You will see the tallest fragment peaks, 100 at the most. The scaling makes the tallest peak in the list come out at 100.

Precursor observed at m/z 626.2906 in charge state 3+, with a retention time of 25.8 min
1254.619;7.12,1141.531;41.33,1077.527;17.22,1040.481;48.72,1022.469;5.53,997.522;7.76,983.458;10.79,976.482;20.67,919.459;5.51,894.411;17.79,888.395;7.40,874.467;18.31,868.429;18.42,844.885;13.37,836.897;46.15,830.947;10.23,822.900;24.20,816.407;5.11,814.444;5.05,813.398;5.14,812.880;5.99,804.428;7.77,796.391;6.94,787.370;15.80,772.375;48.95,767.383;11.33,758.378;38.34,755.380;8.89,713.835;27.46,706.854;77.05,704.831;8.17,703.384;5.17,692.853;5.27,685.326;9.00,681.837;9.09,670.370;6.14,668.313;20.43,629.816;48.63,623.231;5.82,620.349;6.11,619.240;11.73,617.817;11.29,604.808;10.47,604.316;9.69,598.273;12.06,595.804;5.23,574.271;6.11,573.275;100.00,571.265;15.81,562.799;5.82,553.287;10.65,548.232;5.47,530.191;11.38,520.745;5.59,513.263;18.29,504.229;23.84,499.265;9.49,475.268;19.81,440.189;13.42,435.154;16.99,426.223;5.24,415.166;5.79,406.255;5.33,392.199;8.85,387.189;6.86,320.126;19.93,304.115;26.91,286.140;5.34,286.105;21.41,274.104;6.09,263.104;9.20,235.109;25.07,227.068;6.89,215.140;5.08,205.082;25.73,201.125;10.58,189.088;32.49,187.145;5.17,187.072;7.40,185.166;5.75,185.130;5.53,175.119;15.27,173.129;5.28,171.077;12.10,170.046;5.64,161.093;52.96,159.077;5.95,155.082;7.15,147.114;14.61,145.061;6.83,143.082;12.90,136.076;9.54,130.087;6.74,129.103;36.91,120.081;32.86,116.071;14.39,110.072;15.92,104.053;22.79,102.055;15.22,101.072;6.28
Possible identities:
1. TSDFGDLTGDTVDM[Oxidation]MKK | 75%
2. TSDFGDLTGDTVDMM[Oxidation]KK | 10%
The doubt is over which residue is modified.
Protein match: Aspartate aminotransferase (aspC, Q6M080)
Fragment assignments, taking the likeliest candidate: 104.053 is immonium M; 120.081 is immonium F; 129.103 is y1-H2O; 130.087 is y1-NH3; 147.114 is y1; 161.093 is a2; 171.077 is b2-H2O; 189.088 is b2; 274.104 is int TGD; 286.105 is b3-H2O; 286.140 is int GDL; 304.115 is b3; 320.126 is int DFG; 387.189 is int GDLT; 406.255 is y3; 435.154 is int DFGD; 520.745 is y9++; 553.287 is y4; 571.265 is y10++; 604.316 is y5-CH4SO; 623.231 is b6; 668.313 is y5; 681.837 is y13-CH4SO++; 685.326 is y12++; 703.384 is y6-CH4SO; 704.831 is y13-H2O++; 713.835 is y13++; 767.383 is y6; 787.370 is y14++; 804.428 is y7-CH4SO; 812.880 is y15-CH4SO++; 844.885 is y15++; 868.429 is y7; 888.395 is y16++; 919.459 is y8-CH4SO; 976.482 is y9-CH4SO; 983.458 is y8; 1022.469 is y9-H2O; 1040.481 is y9; 1077.527 is y10-CH4SO; 1141.531 is y10; 1254.619 is y11

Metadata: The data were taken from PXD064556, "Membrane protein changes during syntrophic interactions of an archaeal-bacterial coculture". Species listed for the study: Nitratidesulfovibrio vulgaris str. Hildenborough and Methanococcus maripaludis S2. Recorded for this sample: material: whole cells; medium: CCMA medium, anaerobic, 37 °C; time: stationary phase. Peptides were generated by digestion with trypsin. For these measurements the instrument was Orbitrap Exploris 480 and fragmentation was done by HCD.